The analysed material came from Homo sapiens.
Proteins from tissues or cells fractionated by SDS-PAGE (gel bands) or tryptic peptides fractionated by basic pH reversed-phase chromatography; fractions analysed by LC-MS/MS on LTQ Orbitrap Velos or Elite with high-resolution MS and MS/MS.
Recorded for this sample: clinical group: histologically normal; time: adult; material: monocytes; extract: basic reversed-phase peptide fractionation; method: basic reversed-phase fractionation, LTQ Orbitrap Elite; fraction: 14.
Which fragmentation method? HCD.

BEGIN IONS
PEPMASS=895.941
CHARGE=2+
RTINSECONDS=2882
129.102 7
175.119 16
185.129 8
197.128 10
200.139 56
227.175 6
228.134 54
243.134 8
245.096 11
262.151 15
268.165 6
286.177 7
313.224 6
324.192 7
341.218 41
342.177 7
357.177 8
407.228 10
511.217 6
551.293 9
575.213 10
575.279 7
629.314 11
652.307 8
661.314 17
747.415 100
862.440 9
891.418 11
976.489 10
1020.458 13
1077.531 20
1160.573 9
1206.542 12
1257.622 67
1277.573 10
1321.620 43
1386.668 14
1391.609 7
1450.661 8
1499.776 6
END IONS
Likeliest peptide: NLLEPM[Oxidation]TNDPVNYVR 0.99
Molecular formula: C77H123N21O26S
Matched intensity: 80%
Protein match: 26S proteasome non-ATPase regulatory subunit 1 (PSMD1, Q99460)
Location: 670-684
Order not shown by the fragments: N1-L2, P5-M6, P10-V11, N12-V14
Assigned peaks: 747.415 -> y6 | 1257.622 -> y11-CH4SO | 200.139 -> a2 | 228.134 -> b2 | 1321.620 -> y11 | 341.218 -> b3 | 1077.531 -> y9 | 661.314 -> y11++ | 175.119 -> y1 | 1386.668 -> y12-CH4SO | 245.096 -> int. PM[Oxidation] | 629.314 -> y11-CH4SO++ | 976.489 -> y8 | 197.128 -> int. PV | 575.213 -> int. PM[Oxidation]TND | 1160.573 -> y10-CH4SO | 862.440 -> y7 | 551.293 -> y4 | 243.134 -> int. LE | 652.307 -> y11-H2O++ | 1450.661 -> y12 | 324.192 -> b3-NH3 | 227.175 -> int. LL | 313.224 -> a3